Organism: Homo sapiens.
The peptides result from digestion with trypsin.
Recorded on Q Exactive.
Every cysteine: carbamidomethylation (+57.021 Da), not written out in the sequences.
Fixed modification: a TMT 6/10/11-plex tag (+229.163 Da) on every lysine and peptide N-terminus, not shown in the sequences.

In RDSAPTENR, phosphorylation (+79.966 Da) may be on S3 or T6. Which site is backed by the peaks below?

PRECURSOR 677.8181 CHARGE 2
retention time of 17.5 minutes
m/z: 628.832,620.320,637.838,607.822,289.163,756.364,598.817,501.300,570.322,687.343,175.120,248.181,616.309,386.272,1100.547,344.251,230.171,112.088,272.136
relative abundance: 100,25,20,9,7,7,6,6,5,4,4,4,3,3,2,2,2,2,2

So it is S3: RDS[Phospho]APTENR. Agreement with y5 at 616.309 and y6 at 687.343 is found for S3 but not for T6.

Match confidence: near certain
Ion assignments:
* 175.120 = y1
* 289.163 = y2
* 616.309 = y5
* 687.343 = y6
* 386.272 = b1
* 501.300 = b2
* 272.136 = y2-NH3
* 756.364 = y7-H3PO4
* 570.322 = b3-H3PO4
* 628.832 = p-H3PO4^2+
* 112.088 = Imm-R-NH3
* 230.171 = tag ion